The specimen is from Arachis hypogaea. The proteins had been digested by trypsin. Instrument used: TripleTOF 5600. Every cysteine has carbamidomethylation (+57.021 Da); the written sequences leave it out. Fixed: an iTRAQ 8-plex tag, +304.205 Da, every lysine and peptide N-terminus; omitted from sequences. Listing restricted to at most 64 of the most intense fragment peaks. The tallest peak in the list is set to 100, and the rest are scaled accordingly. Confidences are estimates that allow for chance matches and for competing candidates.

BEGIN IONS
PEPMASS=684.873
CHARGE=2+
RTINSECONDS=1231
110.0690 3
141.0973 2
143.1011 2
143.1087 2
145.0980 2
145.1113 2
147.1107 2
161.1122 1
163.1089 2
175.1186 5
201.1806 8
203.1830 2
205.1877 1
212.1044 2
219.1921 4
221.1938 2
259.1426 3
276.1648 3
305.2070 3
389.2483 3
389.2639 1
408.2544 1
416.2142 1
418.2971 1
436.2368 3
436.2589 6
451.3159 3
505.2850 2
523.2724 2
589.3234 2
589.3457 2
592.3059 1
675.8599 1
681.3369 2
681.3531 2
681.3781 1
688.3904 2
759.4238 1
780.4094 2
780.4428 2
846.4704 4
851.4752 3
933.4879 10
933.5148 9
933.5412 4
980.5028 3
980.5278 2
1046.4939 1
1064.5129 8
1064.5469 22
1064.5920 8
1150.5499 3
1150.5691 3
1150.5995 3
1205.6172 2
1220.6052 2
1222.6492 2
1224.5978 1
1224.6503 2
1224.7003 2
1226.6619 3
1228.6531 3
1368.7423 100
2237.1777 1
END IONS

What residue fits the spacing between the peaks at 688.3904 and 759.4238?
For a gap of 71.0334, the match is alanine (A), with residue mass 71.0371.

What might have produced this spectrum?
MSSAVAEITR
Estimated probability: 0.99
Also possible: n/a

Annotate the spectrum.
ion	m/z
y1	175.12
y2	276.16
y3	389.25
y5	589.32
y6	688.39
y7	759.42
y8	846.47
y9	933.49
b1	436.26
b2	523.27
b4	681.35
b5	780.41
b6	851.48
b7	980.50
y2-17	259.14
b3-18	592.31
a1	408.25
p-18^2	675.86
p	1368.74

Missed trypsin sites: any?
No site was missed.

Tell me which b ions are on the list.
b1, b2, b4, b5, b6 and b7.

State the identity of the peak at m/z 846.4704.
m/z 846.4704, ion y8, the last 8 residues (SAVAEITR), charge 1+.

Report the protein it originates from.
Mitochondrial outer membrane protein porin (Ahy_B05g079689, A0A444ZAL2), residues 233 to 242 (not unique: other genes encoding it, 1).